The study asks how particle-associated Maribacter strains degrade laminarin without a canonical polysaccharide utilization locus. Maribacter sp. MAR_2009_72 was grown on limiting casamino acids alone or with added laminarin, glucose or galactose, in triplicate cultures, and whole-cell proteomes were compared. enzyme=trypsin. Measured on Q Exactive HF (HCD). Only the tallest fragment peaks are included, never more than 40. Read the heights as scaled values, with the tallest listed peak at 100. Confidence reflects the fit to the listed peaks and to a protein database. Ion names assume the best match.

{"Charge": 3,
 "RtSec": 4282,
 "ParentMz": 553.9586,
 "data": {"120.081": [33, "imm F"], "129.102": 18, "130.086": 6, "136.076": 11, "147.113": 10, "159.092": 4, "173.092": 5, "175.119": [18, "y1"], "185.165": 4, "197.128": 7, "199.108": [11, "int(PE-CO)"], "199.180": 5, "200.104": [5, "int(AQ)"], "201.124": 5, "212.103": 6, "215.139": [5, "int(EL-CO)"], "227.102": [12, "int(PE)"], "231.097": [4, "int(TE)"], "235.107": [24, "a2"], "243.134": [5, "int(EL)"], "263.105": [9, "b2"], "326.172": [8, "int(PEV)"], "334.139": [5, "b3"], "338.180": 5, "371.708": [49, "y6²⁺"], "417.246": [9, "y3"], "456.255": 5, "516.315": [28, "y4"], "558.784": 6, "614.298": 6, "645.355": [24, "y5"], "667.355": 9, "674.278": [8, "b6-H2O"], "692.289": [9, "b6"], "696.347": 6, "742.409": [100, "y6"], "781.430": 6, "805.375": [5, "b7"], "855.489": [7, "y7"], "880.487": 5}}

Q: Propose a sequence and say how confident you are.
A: DFAQTELLPEVIER
Estimated confidence: 99%

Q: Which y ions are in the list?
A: y1, y3, y4, y5, y6 and y7.

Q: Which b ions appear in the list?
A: b2, b3, b6 and b7.

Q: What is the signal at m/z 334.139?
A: m/z 334.139 is b3: the first 3 residues (DFA), charge 1+.